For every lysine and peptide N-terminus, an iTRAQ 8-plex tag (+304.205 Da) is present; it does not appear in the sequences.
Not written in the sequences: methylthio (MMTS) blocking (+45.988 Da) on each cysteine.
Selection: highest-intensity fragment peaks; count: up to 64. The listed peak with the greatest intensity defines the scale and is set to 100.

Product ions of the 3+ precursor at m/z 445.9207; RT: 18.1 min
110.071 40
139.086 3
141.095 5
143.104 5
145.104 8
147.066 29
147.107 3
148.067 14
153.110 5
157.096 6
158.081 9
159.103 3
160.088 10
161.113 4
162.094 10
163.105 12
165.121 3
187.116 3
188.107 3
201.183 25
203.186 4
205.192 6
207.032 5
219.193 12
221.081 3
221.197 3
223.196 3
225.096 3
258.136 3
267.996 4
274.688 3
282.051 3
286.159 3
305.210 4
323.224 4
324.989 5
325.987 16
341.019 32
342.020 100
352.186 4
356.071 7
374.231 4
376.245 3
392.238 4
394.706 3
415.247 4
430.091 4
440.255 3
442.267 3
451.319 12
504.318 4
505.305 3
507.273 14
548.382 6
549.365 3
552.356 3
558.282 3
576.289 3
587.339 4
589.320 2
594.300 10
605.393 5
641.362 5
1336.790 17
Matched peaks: 110.071 -> imm H, 507.273 -> b2, 451.319 -> y1, 594.300 -> b3, 548.382 -> y2, 605.393 -> y3, 305.210 -> intact tag, 392.238 -> b1, 415.247 -> y5++, 576.289 -> b3-H2O, 274.688 -> y2++
Matches:
#1 SDSHGPK [99%]
PTMs: only the fixed ones
Calculated monoisotopic mass: 1334.7404 Da
Error: -0.1 ppm
Intensity explained: 19%
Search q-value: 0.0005
Protein: Cytoskeleton-associated protein 4 (CKAP4, Q07065)
Position in protein: 382-388
Organism: Homo sapiens
Residues whose order the peaks leave open: none

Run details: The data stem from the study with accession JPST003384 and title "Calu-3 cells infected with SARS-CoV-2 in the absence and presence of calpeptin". Source species: Homo sapiens. Sample details: strain: Calu-3; material: cells. Protease: trypsin. Measured on TripleTOF 5600.